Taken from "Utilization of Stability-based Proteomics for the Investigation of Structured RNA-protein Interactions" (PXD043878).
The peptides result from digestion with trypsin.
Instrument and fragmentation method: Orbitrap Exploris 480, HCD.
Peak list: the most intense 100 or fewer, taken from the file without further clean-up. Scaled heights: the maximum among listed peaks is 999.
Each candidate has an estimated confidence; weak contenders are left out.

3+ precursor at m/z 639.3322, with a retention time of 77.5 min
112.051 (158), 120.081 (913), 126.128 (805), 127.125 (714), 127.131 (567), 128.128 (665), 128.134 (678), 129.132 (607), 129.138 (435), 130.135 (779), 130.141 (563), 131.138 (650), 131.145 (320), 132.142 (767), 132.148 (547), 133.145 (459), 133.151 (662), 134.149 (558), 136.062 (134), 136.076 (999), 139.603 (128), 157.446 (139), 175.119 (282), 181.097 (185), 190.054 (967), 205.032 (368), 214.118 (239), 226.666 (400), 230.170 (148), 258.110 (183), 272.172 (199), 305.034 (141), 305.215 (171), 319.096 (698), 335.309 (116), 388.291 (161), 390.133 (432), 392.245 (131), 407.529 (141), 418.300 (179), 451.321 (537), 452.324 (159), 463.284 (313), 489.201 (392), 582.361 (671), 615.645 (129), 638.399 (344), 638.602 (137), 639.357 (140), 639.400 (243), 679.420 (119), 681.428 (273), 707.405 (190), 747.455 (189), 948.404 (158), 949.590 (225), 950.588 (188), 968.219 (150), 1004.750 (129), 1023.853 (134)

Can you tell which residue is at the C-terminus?
K = lysine.

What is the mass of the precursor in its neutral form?
1914.975 Da, calculated as (m/z − 1.00728) × 3.

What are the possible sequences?
[Acetyl]-M[Oxidation]EAVVNLYQEVMK[TMTpro] (confidence 99%)

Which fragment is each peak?
tag reporter	126.13
tag reporter	127.13
tag reporter	127.13
tag reporter	128.13
tag reporter	128.13
tag reporter	129.13
tag reporter	129.14
tag reporter	130.14
tag reporter	130.14
tag reporter	131.14
tag reporter	131.15
tag reporter	132.14
tag reporter	132.15
tag reporter	133.15
tag reporter	133.15
tag reporter	134.15
imm. Y	136.08
b1	190.05
int(VN)	214.12
int(QE)	258.11
cleaved tag	305.22
b2	319.10
b3	390.13
y1	451.32
y1 isotope	452.32
b4	489.20
y2	582.36
y3	681.43

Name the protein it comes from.
Very long chain fatty acid elongase 1 (ELOVL1, Q9BW60), residues 1 to 13.

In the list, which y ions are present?
y1, y2 and y3.

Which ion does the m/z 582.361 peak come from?
m/z 582.361 is labelled y2, which refers to the last 2 residues (MK), charge 1+.

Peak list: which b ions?
b1, b2, b3 and b4.